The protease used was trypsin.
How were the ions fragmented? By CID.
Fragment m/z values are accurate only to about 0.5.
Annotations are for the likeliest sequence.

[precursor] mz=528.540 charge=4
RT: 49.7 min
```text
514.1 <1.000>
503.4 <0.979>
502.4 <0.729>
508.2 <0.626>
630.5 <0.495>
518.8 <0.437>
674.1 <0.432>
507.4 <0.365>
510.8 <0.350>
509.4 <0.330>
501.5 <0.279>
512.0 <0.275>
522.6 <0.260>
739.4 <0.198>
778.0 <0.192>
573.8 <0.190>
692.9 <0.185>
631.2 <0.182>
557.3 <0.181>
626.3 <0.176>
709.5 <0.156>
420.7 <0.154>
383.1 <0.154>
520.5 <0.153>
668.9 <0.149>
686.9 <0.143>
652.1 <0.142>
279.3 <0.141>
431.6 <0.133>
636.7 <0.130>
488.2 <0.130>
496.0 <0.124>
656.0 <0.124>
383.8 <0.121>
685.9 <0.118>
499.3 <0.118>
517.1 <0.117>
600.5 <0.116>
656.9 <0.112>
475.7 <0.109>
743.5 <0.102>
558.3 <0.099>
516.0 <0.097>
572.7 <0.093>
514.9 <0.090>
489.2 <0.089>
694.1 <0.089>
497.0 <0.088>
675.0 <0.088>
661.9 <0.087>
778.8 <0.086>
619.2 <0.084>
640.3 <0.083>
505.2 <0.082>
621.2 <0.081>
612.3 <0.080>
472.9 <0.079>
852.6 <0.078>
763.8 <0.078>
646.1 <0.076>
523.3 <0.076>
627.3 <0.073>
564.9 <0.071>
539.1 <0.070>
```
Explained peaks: 557.3 = y6 | 564.9 = y11-H2O^2+ | 573.8 = y11^2+ | 626.3 = b5 | 627.3 = b5 isotope | 630.5 = y12^2+ | 674.1 = b11^2+ | 686.9 = y13^2+ | 709.5 = b12^2+ | 739.4 = b6 | 743.5 = y14^2+ | 778.0 = b13^2+ | 852.6 = b7
Peptide: [Carbamidomethyl]-VRLAELLLEHDAHPNAAGK
Confidence: 0.45
Other possibilities: VRLAE[Carbamidomethyl]LLLEHDAHPNAAGK 0.20
Observed mass: 2110.131 Da